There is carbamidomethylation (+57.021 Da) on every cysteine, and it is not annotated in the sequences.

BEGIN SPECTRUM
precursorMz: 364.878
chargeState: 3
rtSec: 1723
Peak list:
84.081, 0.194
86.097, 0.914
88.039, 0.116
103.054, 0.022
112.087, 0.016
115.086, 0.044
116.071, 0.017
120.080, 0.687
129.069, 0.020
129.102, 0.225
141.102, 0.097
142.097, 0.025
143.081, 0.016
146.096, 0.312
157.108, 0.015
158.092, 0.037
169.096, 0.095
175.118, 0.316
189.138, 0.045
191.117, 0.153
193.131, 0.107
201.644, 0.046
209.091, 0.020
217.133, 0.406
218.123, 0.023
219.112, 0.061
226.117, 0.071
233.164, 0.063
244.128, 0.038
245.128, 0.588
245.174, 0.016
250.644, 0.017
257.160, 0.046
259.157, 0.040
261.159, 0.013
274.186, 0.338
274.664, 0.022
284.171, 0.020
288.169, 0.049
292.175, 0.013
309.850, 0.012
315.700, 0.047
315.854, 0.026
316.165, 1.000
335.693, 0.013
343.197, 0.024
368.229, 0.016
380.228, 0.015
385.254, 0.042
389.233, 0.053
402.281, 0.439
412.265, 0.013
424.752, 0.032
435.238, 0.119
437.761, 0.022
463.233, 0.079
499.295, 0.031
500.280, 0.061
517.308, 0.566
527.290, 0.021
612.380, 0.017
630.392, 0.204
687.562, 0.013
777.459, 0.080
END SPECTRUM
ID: (+26.02)-FAAFIDKVR
Probability: 85%
Competing matches: none of these (confidence 15%)
Share of listed intensity explained: 90% | Bonds covered: 7 of 8 | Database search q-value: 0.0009 | Precursor neutral mass: 1091.612 Da | Residues whose order the peaks leave open: F1-A2
Peak labels:
b3+	316.165
imm. L/I	86.097
imm. F	120.080
b2+	245.128
y4+	517.308
y3+	402.281
a2+	217.133
y2+	274.186
y1+	175.118
a1+	146.096
y5+	630.392
imm. K-NH3	84.081
int. AF-CO	191.117
a4+	435.238
imm. D	88.039
y3-NH3++	193.131
y6+	777.459
b4+	463.233
int. FI-CO	233.164
y4-NH3+	500.280
int. AF	219.112
y6++	389.233
a3+	288.169
y5++	315.700
y3++	201.644
y2-NH3+	257.160
int. AA-CO	115.086
y3-NH3+	385.254
y4++	259.157
int. DK	244.128
y1-NH3+	158.092
y7++	424.752
y4-H2O+	499.295
int. DKV	343.197
y4-NH3++	250.644
y5-H2O+	612.380
int. AA	143.081
imm. R-NH3	112.087
y1-H2O+	157.108
y6-H2O++	380.228
int. FI	261.159

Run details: This one is from Mus musculus. Recorded for this sample: genotype: wild type; treatment: anti-MCCA antibody pull-down. The peptides result from digestion with trypsin. Which instrument and fragmentation? Q Exactive and HCD.